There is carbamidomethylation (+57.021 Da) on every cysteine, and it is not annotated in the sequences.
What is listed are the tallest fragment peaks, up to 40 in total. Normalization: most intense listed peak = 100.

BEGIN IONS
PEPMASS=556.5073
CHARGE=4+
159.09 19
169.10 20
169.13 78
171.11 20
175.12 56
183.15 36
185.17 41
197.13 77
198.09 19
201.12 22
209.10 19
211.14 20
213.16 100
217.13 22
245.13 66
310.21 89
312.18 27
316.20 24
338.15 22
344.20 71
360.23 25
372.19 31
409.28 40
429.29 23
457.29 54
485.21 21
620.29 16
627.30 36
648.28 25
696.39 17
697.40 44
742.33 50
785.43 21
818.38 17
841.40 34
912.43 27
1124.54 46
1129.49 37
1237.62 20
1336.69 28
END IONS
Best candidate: AHEFYLGYLGCAVDWEHR
Assignment confidence: 0.99
Modifications: only the fixed ones; Elemental formula: C102H139N27O28S; Bond coverage: 12 of 17; Protein: Bleomycin resistance protein (SRIMR7_07090, A0ABY3YVY0); Location: 21-38; Measured neutral mass: 2222.000 Da; Stretches of unproven order: A1-H2, L6-G7, Y8-L9, G10-C11, W15-E16
Matched peaks:
ion	m/z
immonium W	159.09
y1+	175.12
b2+	209.10
y2+	312.18
b3+	338.15
b4+	485.21
a5+	620.29
y4+	627.30
b5+	648.28
y5+	742.33
b7+	818.38
y6+	841.40
y7+	912.43
y9+	1129.49

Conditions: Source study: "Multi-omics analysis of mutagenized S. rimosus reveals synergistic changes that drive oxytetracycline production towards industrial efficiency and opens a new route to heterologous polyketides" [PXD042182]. Organism of origin: Streptomyces rimosus subsp. rimosus. Conditions of this sample: material: cells. For digestion, trypsin was used. Measurements were performed with Q Exactive HF as the instrument. These are deconvoluted peaks, so an ion of higher charge, the precursor included, can appear at its 1+ m/z.